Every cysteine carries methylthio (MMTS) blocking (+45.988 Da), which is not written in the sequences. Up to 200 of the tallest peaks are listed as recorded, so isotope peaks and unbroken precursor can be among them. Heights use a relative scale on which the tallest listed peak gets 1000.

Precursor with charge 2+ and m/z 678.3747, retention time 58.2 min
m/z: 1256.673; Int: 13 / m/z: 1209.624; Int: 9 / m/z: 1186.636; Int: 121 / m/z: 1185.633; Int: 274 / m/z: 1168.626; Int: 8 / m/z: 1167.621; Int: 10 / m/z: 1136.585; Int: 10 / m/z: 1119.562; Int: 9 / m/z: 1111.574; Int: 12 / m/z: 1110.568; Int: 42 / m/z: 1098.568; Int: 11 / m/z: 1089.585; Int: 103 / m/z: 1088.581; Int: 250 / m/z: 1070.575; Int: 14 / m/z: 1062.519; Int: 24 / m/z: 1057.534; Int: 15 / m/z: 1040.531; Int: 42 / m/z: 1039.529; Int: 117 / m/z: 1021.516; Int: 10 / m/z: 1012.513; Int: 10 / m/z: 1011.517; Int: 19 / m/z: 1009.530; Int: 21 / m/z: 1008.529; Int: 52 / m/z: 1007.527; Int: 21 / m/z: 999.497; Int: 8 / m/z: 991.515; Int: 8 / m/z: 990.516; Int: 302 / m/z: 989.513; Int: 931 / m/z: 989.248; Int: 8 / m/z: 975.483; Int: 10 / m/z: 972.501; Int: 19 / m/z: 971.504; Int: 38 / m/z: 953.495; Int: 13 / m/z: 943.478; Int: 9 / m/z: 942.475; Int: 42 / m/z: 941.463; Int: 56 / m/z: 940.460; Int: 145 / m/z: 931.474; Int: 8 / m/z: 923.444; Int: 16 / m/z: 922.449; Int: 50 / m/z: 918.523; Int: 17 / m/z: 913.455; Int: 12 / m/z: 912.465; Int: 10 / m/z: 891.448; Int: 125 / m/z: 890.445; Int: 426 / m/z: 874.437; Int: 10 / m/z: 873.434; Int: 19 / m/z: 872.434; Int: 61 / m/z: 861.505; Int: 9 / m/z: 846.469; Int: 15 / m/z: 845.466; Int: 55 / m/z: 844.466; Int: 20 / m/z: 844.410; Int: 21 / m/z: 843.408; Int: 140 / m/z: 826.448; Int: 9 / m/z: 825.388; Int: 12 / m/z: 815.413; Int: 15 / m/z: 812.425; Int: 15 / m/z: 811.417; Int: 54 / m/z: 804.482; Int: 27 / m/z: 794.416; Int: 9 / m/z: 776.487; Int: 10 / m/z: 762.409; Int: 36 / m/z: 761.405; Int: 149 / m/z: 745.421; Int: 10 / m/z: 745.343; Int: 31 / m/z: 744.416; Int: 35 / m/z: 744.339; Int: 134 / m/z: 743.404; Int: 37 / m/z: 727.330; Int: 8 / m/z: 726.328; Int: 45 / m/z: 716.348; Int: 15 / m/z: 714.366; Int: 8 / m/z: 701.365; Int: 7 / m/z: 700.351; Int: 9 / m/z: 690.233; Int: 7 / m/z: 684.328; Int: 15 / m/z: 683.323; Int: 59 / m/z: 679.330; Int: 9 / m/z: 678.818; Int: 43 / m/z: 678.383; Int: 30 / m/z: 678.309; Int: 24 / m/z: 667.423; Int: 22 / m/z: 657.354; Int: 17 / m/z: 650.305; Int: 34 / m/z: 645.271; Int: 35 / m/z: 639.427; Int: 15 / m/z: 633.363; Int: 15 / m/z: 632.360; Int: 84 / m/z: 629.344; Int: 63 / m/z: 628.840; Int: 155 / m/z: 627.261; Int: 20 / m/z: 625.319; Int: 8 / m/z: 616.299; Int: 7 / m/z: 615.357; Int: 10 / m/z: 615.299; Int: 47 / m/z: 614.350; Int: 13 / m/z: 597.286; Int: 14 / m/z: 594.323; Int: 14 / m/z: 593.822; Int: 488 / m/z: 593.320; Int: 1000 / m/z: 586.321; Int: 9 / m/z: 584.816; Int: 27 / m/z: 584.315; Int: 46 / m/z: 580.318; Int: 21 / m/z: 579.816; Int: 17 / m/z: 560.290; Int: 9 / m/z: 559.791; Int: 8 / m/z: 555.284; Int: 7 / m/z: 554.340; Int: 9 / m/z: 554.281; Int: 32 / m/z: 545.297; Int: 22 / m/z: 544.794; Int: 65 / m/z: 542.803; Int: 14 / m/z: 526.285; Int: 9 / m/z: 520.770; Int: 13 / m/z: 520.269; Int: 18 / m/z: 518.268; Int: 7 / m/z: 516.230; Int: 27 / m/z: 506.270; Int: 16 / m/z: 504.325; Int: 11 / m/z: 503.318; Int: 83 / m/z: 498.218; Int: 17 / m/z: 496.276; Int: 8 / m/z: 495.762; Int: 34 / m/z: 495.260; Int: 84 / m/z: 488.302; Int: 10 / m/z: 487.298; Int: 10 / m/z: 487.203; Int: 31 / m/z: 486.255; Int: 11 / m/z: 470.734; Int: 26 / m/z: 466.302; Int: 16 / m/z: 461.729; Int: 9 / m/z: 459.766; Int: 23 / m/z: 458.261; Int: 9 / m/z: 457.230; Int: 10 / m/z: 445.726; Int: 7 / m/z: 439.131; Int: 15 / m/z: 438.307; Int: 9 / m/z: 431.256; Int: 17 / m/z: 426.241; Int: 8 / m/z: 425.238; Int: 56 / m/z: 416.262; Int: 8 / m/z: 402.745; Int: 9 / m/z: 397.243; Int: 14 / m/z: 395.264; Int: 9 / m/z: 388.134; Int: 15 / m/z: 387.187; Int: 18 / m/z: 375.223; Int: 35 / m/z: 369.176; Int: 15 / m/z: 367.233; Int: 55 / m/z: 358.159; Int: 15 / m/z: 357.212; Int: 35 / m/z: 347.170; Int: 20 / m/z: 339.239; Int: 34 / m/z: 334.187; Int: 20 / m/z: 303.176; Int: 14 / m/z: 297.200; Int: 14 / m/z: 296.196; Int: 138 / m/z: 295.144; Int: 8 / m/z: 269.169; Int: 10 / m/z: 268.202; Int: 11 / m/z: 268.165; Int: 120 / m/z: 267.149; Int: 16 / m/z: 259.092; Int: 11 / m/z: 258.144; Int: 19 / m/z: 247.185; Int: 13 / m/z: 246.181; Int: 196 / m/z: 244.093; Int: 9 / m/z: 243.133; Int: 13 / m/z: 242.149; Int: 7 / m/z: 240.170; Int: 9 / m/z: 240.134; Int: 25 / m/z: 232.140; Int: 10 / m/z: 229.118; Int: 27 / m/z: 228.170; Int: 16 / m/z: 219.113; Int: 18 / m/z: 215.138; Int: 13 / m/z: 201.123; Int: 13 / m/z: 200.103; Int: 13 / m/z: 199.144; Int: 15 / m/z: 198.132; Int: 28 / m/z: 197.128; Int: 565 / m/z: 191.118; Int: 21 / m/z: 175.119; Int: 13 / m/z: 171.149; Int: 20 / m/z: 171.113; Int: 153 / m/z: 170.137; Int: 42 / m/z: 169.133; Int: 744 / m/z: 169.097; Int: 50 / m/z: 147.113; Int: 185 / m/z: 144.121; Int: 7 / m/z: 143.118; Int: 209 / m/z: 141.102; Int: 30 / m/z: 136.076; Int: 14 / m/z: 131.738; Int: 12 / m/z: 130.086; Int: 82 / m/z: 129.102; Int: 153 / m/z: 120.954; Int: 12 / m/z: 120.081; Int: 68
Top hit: VAPVVEEEKEVK
ID confidence: 0.99
Calculated monoisotopic mass: 1354.7344 Da
Precursor error: +0.3 ppm
Explained intensity: 77%
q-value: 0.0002
Precursor neutral mass: 1354.735 Da
Peptide ends: one end was not made by the enzyme
Order not fixed by the main ion series: none
Ions assigned: y1-H2O at 129.10, y1-NH3 at 130.09, int AP-CO at 141.10, a2 at 143.12, a2 isotope at 144.12, y1 at 147.11, int AP at 169.10, int PV-CO at 169.13, int PV-CO isotope at 170.14, b2 at 171.11, int VV-CO at 171.15, int PV at 197.13, int PV isotope at 198.13, int VV at 199.14, int VE-CO at 201.12, y2-H2O at 228.17, int VE at 229.12, int EK-H2O at 240.13, a3 at 240.17, y2 at 246.18, y2 isotope at 247.19, int EK at 258.14, int EE at 259.09, b3 at 268.17, b3 isotope at 269.17, int PVV at 296.20, int PVV isotope at 297.20, a4 at 339.24, y3-H2O at 357.21, int VEE at 358.16, b4 at 367.23, int EEK-H2O at 369.18, y3 at 375.22, int EEK at 387.19, int EEE at 388.13, int PVVE at 425.24, int PVVE isotope at 426.24, a5 at 438.31, y7^2 at 445.73, int VVEE at 457.23, b5 at 466.30, y8-H2O^2 at 486.26, int VEEE at 487.20, y8^2 at 495.26, y8^2 isotope at 495.76, y4 at 503.32, y4 isotope at 504.33, int EEEK at 516.23, y9^2 at 544.79, y9^2 isotope at 545.30, int PVVEE at 554.28, int PVVEE isotope at 555.28, y10-H2O^2 at 584.32, y10-H2O^2 isotope at 584.82, y10^2 at 593.32, y10^2 isotope at 593.82, y10^2 2nd isotope at 594.32, y5-H2O at 614.35, y5-H2O isotope at 615.36, y11^2 at 628.84, y11^2 isotope at 629.34, y5 at 632.36, y5 isotope at 633.36, int PVVEEE at 683.32, int PVVEEE isotope at 684.33, y6 at 761.41, y6 isotope at 762.41, y7-H2O at 872.43, y7-H2O isotope at 873.43, y7-H2O 2nd isotope at 874.44, y7 at 890.45, y7 isotope at 891.45, y8-H2O at 971.50, y8-H2O isotope at 972.50, y8 at 989.51, y8 isotope at 990.52, y8 2nd isotope at 991.52, y9-H2O at 1070.58, y9 at 1088.58, y9 isotope at 1089.59, b10 at 1110.57, b10 isotope at 1111.57, y10-H2O at 1167.62, y10-H2O isotope at 1168.63, y10 at 1185.63, y10 isotope at 1186.64, b11 at 1209.62, y11 at 1256.67

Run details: This one is from Marchantia polymorpha. Peptides were generated by digestion with trypsin. MS2 spectra: HCD, acquired on Orbitrap Exploris 480.